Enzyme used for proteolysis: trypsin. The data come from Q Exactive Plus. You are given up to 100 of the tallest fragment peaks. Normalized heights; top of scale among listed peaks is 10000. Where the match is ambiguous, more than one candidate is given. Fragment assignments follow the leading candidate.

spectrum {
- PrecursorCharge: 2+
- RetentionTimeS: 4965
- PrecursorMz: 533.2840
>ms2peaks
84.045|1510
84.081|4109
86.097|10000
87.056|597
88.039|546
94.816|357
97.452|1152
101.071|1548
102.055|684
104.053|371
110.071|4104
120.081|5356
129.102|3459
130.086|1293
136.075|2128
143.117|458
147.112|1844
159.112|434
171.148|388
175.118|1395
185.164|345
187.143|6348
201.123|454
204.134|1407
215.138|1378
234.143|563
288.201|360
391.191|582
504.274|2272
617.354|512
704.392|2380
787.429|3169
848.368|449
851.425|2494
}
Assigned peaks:
- 84.045: E-H2O immonium
- 86.097: L/I immonium
- 102.055: E immonium
- 104.053: M immonium
- 175.118: y1+
- 187.143: a2+
- 201.123: internal-SI
- 215.138: b2+
- 391.191: y3+
- 504.274: y4+
- 617.354: y5+
- 704.392: y6+
- 787.429: y7-CH4SO+
- 851.425: y7+
Best hit: TIM[+15.9949]SILSER, probability 99%
Elemental formula: C44H80N12O16S
Monoisotopic mass: 1064.5536 Da
Bonds covered: 6 of 8
Order not fixed by the main ion series: T1-I2, S7-E8